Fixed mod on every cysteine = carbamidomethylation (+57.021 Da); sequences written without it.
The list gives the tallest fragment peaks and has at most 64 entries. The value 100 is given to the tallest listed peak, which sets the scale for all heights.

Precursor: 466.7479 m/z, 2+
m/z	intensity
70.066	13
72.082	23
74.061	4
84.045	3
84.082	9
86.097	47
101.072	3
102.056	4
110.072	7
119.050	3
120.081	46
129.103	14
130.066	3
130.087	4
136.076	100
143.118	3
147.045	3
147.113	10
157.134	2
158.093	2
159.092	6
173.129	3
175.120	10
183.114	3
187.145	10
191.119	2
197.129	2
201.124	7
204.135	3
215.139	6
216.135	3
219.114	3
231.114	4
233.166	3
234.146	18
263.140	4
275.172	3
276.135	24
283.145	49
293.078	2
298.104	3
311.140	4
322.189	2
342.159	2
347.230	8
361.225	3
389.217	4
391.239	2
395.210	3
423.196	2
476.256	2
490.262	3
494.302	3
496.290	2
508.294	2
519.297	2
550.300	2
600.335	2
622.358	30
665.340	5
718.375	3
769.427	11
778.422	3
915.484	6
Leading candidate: YFGAFISK (confidence 0.99)
Modified residues: none
Elemental formula: C47H65N9O11
Theoretical neutral mass: 931.4804 Da
Precursor mass error: +1.0 ppm
Intensity explained: 69%
Cleavages seen: 6 of 7
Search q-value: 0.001
Species: Sordaria macrospora
Precursor neutral mass: 931.481 Da
Ions assigned:
| m/z | ion |
|---|---|
| 84.082 | imm. K-NH3 |
| 86.097 | imm. L/I |
| 120.081 | imm. F |
| 129.103 | y1-H2O |
| 130.087 | y1-NH3 |
| 136.076 | imm. Y |
| 147.113 | y1 |
| 173.129 | internal IS-CO |
| 183.114 | internal IS-H2O |
| 191.119 | internal AF-CO |
| 201.124 | internal IS |
| 216.135 | y2-H2O |
| 219.114 | internal AF |
| 234.146 | y2 |
| 276.135 | internal FGA |
| 283.145 | a2 |
| 311.140 | b2 |
| 347.230 | y3 |
| 389.217 | internal GAFI |
| 494.302 | y4 |
| 622.358 | y6 |
| 769.427 | y7 |

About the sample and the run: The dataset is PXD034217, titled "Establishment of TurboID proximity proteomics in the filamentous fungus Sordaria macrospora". The sample under study is from Sordaria macrospora. Recorded for this sample: material: mycelium; medium: Sordaria Westergaard's medium with 50 nM biotin and 40 mg/L arginine; time: 4 days growth; treatment: biotin boost 10 µM, 30 min; extract: biotin affinity purification (Strep-Tactin). The protease used was trypsin. Spectra were acquired on Q Exactive HF. Where isotope peaks gave a fragment's charge, it was converted to its singly charged m/z.